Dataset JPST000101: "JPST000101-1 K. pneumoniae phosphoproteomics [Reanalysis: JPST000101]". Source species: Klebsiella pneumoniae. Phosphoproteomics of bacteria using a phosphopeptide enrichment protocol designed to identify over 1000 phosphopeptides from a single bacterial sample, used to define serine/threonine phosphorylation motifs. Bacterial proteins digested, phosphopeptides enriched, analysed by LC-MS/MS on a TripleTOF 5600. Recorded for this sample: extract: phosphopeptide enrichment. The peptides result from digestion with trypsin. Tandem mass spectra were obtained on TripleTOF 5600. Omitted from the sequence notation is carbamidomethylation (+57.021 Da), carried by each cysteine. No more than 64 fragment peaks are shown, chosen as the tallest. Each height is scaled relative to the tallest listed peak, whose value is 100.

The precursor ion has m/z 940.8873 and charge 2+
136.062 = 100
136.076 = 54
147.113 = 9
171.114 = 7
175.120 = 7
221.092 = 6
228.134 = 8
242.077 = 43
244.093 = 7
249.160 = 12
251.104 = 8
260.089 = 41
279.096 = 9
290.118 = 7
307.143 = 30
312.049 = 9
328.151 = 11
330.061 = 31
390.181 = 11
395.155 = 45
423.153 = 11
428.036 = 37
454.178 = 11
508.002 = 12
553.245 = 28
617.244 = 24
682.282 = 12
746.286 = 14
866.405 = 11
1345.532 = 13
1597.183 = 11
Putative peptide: GSDYIGDQDAIEYM[Oxidation]CK
Reliability: 0.99
Modified residues: oxidation on M14
Molecular formula: C78H117N19O31S2
Monoisotopic mass: 1879.7604 Da
Precursor error: -0.2 ppm
Share of listed intensity explained: 60%
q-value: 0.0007
Measured neutral mass: 1879.760 Da
Stretches of unproven order: G1-D3, G6-I11
Ion assignments: y1+ = 147.113 | y2+ = 307.143 | y3+ = 454.178 | y4+ = 617.244 | y5+ = 746.286 | y11+ = 1345.532 | b3+ = 260.089 | b4+ = 423.153 | y2-NH3+ = 290.118 | y3-CH4SO+ = 390.181 | y4-CH4SO+ = 553.245 | y7-CH4SO+ = 866.405 | b3-H2O+ = 242.077 | a4+ = 395.155 | internal IG = 171.114 | internal DQ = 244.093 | internal DY-CO = 251.104 | internal DY = 279.096 | imm(Y) = 136.076